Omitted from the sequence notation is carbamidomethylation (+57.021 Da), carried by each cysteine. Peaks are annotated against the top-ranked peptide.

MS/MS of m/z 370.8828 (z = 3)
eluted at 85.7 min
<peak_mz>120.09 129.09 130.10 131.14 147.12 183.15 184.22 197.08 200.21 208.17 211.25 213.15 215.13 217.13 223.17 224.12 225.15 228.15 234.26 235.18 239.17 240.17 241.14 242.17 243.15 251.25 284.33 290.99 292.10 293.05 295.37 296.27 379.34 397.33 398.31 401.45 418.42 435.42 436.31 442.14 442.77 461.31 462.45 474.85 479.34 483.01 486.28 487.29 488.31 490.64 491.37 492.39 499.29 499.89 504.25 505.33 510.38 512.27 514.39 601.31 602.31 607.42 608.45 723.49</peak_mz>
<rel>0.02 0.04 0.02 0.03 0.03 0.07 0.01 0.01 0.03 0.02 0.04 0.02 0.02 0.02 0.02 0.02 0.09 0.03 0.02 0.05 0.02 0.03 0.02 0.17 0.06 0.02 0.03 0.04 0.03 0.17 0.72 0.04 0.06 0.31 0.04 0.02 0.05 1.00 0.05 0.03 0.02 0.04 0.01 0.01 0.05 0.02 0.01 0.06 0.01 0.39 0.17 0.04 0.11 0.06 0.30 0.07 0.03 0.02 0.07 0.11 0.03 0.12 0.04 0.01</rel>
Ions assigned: {"147.12": "y1 +K", "397.33": "y3 +LH", "510.38": "y4 +I", "607.42": "y5 +P", "435.42": "y7^2 +FD", "499.29": "y8^2 +Q", "242.17": "b2 +LQ", "504.25": "b4 +FD", "601.31": "b5 +P", "129.09": "y1-H2O", "224.12": "b2-H2O", "225.15": "b2-NH3", "120.09": "imm(F)", "398.31": "y3 13C", "505.33": "b4 13C", "602.31": "b5 13C", "608.45": "y5 13C"}
Possible sequences:
1. LQFDPILHK, probability 0.99
PTMs: none
Chemical formula: C53H83N13O13
Calculated mass: 1109.6233 Da
Explained intensity: 48%
Bonds covered: 6 of 8
Residues whose order the peaks leave open: F3-D4, L7-H8

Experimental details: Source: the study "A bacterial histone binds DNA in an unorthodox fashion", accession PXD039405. Experimental condition: organism: Bdellovibrio bacteriovorus; material: cells; extract: sucrose gradient top fraction (soluble cytosolic proteins); method: LTQ Orbitrap Velos, CID, 120 min stepped gradient. Protease: trypsin. Ions fragmented via CID. Fragment masses are of low resolution, good to about 0.5 m/z.